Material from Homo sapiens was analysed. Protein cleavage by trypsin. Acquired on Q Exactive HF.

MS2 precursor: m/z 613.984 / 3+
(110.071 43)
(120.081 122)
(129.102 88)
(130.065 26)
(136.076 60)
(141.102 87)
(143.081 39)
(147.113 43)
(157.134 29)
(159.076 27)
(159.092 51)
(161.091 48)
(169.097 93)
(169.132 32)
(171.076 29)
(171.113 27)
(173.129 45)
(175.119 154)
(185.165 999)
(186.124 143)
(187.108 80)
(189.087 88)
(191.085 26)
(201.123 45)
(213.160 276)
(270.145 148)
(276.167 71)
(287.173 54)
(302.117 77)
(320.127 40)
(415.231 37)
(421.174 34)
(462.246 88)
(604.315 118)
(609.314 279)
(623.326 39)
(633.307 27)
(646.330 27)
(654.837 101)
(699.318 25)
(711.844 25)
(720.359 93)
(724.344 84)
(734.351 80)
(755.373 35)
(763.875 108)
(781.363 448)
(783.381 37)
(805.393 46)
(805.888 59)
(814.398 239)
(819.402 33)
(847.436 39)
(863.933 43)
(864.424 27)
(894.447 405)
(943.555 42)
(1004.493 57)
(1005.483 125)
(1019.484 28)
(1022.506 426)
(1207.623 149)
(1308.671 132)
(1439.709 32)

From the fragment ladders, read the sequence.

Precursor m/z 613.984, charge 3+, neutral mass 1838.930 Da.

From a start of water plus a proton (19.018), the y ions read from the C-terminal end:
y1 175.119: +156.101 = R
y2 276.167: +101.048 = T
y3 462.246: +186.079 = W
y4 609.314: +147.068 = F
y5 724.344: +115.030 = D
y6 781.363: +57.019 = G
y7 894.447: +113.084 = L/I
y8 1022.506: +128.059 = Q
y9 1207.623: +185.117 = K(+57.02)
y10 1308.671: +101.048 = T
y11 1439.709: +131.038 = M
From the end of the y ladder to the whole peptide (MH+): 400.23 = a gap, left open

Combined: [400.23 Da]MTK[Carbamidomethyl]QLGDFWTR. These steps give only the mass of each gap. L is written for L/I.

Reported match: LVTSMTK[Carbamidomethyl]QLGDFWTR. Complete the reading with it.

400.23 Da is LVTS, whose residues add up to 400.232.
Calculated mass 1838.935 Da; observed 1838.930 Da.

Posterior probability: 0.90
Annotation:
ion	m/z
a2	185.165
y6	781.363
y8	1022.506
y7	894.447
y4	609.314
b2	213.160
y13++	814.398
y1	175.119
y9	1207.623
y10	1308.671
y8-NH3	1005.483
Imm-F	120.081
y9++	604.315
y12++	763.875
y10++	654.837
y11++	720.359
y3	462.246
internal TS	189.087
y5	724.344
internal TSM-H2O	302.117
y2	276.167
y13-NH3++	805.888
y8-H2O	1004.493
internal TK[Carbamidomethyl]	287.173
Imm-W	159.092
internal TS-CO	161.091
y13-H2O++	805.393
internal VT	201.123
internal VT-CO	173.129
y14++	863.933
internal TSM	320.127
internal TK[Carbamidomethyl]Q	415.231
internal TSMT	421.174
y11	1439.709
internal TS-H2O	171.076
y10-NH3++	646.330
internal LG	171.113
y11-NH3++	711.844